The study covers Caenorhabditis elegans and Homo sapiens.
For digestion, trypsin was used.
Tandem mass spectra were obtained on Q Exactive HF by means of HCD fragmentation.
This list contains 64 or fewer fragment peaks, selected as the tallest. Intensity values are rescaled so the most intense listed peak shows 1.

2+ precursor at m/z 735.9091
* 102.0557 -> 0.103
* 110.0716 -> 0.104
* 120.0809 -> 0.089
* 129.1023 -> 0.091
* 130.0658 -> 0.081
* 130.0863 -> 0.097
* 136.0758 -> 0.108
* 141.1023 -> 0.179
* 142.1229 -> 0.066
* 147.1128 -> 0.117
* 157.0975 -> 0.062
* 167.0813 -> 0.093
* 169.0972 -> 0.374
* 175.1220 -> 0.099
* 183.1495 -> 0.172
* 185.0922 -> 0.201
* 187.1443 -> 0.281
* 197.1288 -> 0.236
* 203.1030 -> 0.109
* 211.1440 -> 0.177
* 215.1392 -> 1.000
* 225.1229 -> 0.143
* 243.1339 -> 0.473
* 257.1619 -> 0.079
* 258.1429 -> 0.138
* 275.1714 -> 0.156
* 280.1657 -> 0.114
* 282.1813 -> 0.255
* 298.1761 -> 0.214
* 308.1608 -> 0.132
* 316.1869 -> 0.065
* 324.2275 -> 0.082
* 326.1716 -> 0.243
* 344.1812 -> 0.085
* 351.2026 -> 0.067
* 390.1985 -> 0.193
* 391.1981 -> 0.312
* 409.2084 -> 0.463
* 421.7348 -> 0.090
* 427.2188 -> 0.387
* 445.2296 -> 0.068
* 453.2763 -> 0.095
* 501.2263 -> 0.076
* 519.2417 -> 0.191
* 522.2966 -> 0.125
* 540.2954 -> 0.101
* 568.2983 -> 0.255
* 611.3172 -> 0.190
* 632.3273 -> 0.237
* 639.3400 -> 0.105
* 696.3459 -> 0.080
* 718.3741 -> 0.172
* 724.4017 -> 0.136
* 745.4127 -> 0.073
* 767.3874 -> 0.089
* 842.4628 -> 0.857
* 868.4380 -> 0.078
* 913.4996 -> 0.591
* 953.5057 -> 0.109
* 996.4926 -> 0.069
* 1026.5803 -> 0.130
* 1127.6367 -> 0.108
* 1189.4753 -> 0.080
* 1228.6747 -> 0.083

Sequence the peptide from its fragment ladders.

Given a precursor m/z of 735.9091 and a charge of 2+, the neutral mass equals 1469.804 Da.

Reading from the C-terminal end, the y series starts at water plus a proton (19.018):
y1 147.1128: +128.0950 = K
y2 275.1714: +128.0586 = Q
y3 390.1985: +115.0271 = D
y4 519.2417: +129.0432 = E
y5 632.3273: +113.0856 = L/I
y6 745.4127: +113.0854 = L/I
y7 842.4628: +97.0501 = P
y8 913.4996: +71.0368 = A
y9 1026.5803: +113.0807 = L/I
y10 1127.6367: +101.0564 = T
y11 1228.6747: +101.0380 = T
Whole peptide (MH+) minus the last y ion: 242.14 = a gap (could be E + L/I, or K + N, in either order)

Series: b; read from: N-terminus; start: a proton (1.007):
b2 243.1339: +242.1266 = a gap (could be E + L/I, or K + N, in either order)
b3 344.1812: +101.0473 = T
b4 445.2296: +101.0484 = T

These singly charged ions give only part of the sequence: {242.1266}TTLAPLLEDQK. Each L may be isoleucine.

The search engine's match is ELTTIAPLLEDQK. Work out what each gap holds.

The gap of 242.1266 is EL, calculated 242.127.
Its calculated mass is 1469.798 Da, and the precursor gives 1469.804.

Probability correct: 99%
Assigned peaks: 215.1392 a2+; 842.4628 y7+; 913.4996 y8+; 243.1339 b2+; 427.2188 b4-H2O+; 169.0972 AP internal; 282.1813 IAP internal; 568.2983 PLLED internal; 326.1716 b3-H2O+; 632.3273 y5+; 185.0922 TT-H2O internal; 390.1985 y3+; 519.2417 y4+; 141.1023 AP-CO internal; 211.1440 PL internal; 183.1495 PL-CO internal; 275.1714 y2+; 225.1229 b2-H2O+; 258.1429 y2-NH3+; 1026.5803 y9+; 147.1128 y1+; 203.1030 TT internal; 1127.6367 y10+; 102.0557 a1+; 130.0863 y1-NH3+; 129.1023 y1-H2O+; 421.7348 y7++; 344.1812 b3+; 1228.6747 y11+; 324.2275 PLL internal; 257.1619 y2-H2O+; 501.2263 y4-H2O+; 745.4127 y6+; 445.2296 b4+; 316.1869 a3+